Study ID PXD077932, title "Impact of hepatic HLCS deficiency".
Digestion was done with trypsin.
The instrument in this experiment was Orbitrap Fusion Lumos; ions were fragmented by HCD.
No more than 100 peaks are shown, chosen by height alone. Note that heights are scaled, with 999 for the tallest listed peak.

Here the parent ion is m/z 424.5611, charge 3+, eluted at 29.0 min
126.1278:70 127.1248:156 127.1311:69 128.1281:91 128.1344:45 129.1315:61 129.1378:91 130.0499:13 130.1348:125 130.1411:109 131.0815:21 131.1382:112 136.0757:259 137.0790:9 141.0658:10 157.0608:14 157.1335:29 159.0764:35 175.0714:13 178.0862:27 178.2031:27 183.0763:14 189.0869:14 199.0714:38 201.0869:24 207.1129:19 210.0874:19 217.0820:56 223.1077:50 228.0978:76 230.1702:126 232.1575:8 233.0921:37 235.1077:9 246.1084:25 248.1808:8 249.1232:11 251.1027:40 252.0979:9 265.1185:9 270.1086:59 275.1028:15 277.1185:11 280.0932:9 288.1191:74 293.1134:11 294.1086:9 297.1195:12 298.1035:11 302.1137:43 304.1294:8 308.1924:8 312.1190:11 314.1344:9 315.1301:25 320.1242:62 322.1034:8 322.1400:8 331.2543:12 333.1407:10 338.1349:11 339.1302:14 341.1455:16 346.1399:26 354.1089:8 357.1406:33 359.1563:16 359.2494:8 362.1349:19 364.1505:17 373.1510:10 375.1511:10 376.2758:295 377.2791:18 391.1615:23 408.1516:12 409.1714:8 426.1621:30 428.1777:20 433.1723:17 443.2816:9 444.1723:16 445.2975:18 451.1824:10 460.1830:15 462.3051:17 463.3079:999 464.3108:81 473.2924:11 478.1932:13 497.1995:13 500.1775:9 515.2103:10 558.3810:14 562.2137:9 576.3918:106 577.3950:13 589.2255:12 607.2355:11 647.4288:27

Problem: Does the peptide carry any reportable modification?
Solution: Yes; a TMT 6/10/11-plex tag on K10.

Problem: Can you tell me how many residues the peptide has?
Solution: It has 10 residues.

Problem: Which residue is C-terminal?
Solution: It is lysine (K).

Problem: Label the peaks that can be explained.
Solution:
y1 +K[TMT6plex]: 376.2758
y2 +S: 463.3079
y2²⁺: 232.1575
y3 +I: 576.3918
y4 +A: 647.4288
b2 +YS: 251.1027
b3 +S: 338.1349
b4 +A: 409.1714
y1-NH3: 359.2494
y2-H2O: 445.2975
y3-H2O: 558.3810
b2-H2O: 233.0921
b3-H2O: 320.1242
b4-H2O: 391.1615
b5-H2O: 478.1932
b6-H2O: 607.2355
a2: 223.1077
int SA-CO: 131.0815
int SA-H2O: 141.0658
int SS-H2O: 157.0608
int SA: 159.0764
int SS: 175.0714
int EA-H2O: 183.0763
int SE-CO: 189.0869
int SE-H2O: 199.0714
int EA: 201.0869
int SE: 217.0820
int SSA-H2O: 228.0978
int SSA: 246.1084
int ASE-H2O: 270.1086
int ASE: 288.1191
int SSAS: 333.1407
int ASEA: 359.1563
int SASE: 375.1511
imm(Y): 136.0757
intact tag: 230.1702
reporter: 126.1278
reporter: 127.1248
reporter: 127.1311
reporter: 128.1281
reporter: 128.1344
reporter: 129.1315
reporter: 129.1378
reporter: 130.1348
reporter: 130.1411
reporter: 131.1382
imm(Y) 13C: 137.0790
y1 13C: 377.2791
y2 13C: 464.3108
y3 13C: 577.3950

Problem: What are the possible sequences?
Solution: YSSASEAISK[TMT6plex]
P(correct): 0.99

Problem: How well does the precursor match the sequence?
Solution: The m/z should be 424.5609 in theory, so the error is +0.5 ppm.